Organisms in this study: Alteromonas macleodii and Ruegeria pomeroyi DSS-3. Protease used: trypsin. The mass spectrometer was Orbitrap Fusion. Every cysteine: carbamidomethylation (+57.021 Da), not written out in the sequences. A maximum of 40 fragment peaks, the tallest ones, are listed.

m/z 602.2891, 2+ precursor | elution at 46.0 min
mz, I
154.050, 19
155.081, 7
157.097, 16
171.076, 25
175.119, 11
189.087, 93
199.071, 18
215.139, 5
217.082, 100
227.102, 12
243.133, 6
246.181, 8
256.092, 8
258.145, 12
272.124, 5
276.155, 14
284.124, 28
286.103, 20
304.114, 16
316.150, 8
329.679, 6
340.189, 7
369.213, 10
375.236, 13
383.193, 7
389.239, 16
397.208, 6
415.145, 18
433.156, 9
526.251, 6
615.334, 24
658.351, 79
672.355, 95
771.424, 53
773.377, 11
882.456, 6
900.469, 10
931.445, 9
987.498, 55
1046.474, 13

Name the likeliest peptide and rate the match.
  SESEVGPEIEK (confidence 99%)

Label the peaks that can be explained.
ion	m/z
y2	276.155
y3	389.239
y5	615.334
y6	672.355
y7	771.424
y8	900.469
y9	987.498
b2	217.082
b3	304.114
b4	433.156
y2-H2O	258.145
y8-H2O	882.456
b2-H2O	199.071
b3-H2O	286.103
b4-H2O	415.145
a2	189.087
int(GP)	155.081
int(VG)	157.097
int(EI-CO)	215.139
int(PE)	227.102
int(EI)	243.133
int(GPE)	284.124
int(SEV)	316.150
int(PEI)	340.189
int(EVGP)	383.193
int(GPEI)	397.208

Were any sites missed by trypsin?
None.

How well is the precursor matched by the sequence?
The theoretical value, m/z 602.2906, yields a relative error of -2.5 ppm.

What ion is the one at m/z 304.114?
Ion b3 is the peak at m/z 304.114: the first 3 residues (SES), charge 1+.

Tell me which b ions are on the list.
b2, b3 and b4.